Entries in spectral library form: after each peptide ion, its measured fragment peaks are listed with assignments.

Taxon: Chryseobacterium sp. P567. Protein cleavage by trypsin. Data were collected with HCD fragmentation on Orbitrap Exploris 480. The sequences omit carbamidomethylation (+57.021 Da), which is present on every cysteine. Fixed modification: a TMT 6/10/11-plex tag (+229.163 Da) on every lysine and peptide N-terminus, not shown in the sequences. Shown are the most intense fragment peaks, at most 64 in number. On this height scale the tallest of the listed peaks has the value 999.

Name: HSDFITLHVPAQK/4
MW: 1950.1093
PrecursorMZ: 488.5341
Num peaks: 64
110.071 999 imm. H
120.081 259 imm. F
136.076 84
141.102 95 internal PA-28
169.097 61 internal PA
169.133 31 internal VP-28
170.121 39
175.119 25
184.118 33 b1(2+)
187.144 27
197.128 21 internal VP
202.077 139
209.140 42 internal HV-28
223.155 39 internal LH-28
230.170 238 cleaved tag
237.135 52 internal HV
248.180 47
251.150 31 internal LH
276.142 37 b3-18(2+)
285.148 125 b3(2+)
293.184 25
313.713 57
336.716 114 y4(2+)
344.684 48
352.198 119 internal TLH
358.682 63 b4(2+)
367.229 73 b1
376.276 396 y1
377.239 84
401.227 53
415.223 47 b5(2+)
420.279 22
432.231 24
433.297 26
451.265 28 internal TLHV
456.742 220 b6-18(2+)
463.309 50
465.281 23 internal ITLH
465.747 80 b6(2+)
468.777 25
504.334 176 y2
508.279 122
531.296 45
569.287 185 b3
573.810 23
575.371 167 y3
590.819 25 b8(2+)
605.311 33
607.348 49
609.793 44
645.343 40
666.814 26
667.309 50
672.423 494 y4
716.356 138 b4
736.387 30
771.492 34 y5
829.441 48 b5
839.418 36
912.476 82 b6-18
930.486 81 b6
1015.576 24 a7
1025.561 45 b7-18
1043.572 81 b7
Match confidence: 0.90
Could also be: HSDFITIHVPAQK 0.10

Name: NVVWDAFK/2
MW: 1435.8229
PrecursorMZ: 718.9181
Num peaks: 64
110.071 75
120.081 80 imm. F
136.076 135
159.091 41 imm. W
173.149 58
175.156 57
186.153 41
188.159 64
202.077 164
229.118 44
230.113 184
230.170 999 cleaved tag
239.101 38
247.197 35
257.113 145
273.213 33
313.243 44
315.259 55
316.218 112 a1
343.254 137
344.213 624 b1
345.193 39
376.275 475 y1
386.261 48
404.181 59
415.286 317 a2
443.281 721 b2
456.338 81
457.333 35
471.313 35
489.360 61
514.355 78 a3
523.344 224 y2
542.349 622 b3
594.381 755 y3
619.401 35
620.399 40
689.475 55
700.434 56 a4
709.407 297 y4
728.428 145 b4
733.373 67
748.441 43
771.460 50
818.516 39
843.454 565 b5
849.495 37
895.485 568 y5
914.491 196 b6
948.558 33
981.581 87
994.554 360 y6
1004.543 41
1033.563 36
1061.548 107
1079.567 42
1093.623 143 y7
1094.661 74
1207.655 119
1262.675 35
1264.686 42
1278.698 142
1279.698 308
1282.706 298
Match confidence: 0.99

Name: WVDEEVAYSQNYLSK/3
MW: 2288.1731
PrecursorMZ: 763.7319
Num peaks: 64
117.616 33
119.049 30
136.076 828 imm. Y
181.061 35
198.087 31 internal SQ-18
202.078 108
207.113 65 internal AY-28
216.098 127 internal SQ
223.108 28 internal YS-28
225.098 24
226.082 44
230.170 210 cleaved tag
233.092 35 internal YS-18
235.108 40 internal AY
243.108 65 internal QN
250.118 77 internal NY-28
251.103 46 internal YS
278.113 40 internal NY
304.129 28
313.114 60
330.141 78 internal SQN
361.151 30
376.276 290 y1
386.260 22
388.255 22 a1
389.146 27
406.172 27 internal QNY
416.249 84 b1
444.719 59
463.308 877 y2
476.178 24
493.203 55 internal YSQN
494.252 103
515.317 101 b2
529.771 52
558.381 23 y3-18
576.391 691 y3
614.371 37
630.344 231 b3
731.392 23 a4
739.454 283 y4
759.386 244 b4
836.471 59 y5-17
853.497 249 y5
857.904 26
860.435 103 a5
887.426 24
888.428 999 b5
914.483 32
959.503 68 a6
964.529 60 y6-17
981.557 54 y6
987.497 468 b6
1030.538 32 a7
1040.522 22 b7-18
1051.562 67 y7-17
1058.534 684 b7
1068.588 92 y7
1193.604 33 a8
1221.598 118 b8
1231.652 25 y8
1290.620 38 b9-18
1308.631 39 b9
1370.719 24
Match confidence: 0.99